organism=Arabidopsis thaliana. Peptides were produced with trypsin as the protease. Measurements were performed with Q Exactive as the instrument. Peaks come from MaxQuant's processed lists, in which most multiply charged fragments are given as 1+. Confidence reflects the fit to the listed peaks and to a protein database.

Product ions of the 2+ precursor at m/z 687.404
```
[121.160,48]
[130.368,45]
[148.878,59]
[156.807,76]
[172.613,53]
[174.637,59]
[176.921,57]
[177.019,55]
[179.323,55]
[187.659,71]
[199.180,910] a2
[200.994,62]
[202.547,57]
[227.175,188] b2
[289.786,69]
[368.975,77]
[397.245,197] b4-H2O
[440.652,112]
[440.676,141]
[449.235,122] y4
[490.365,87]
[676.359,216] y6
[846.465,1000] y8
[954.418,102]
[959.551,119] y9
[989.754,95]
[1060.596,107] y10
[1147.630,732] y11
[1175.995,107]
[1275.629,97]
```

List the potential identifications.
1. LISTLGINISSQK	99%

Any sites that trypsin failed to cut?
The peptide contains none.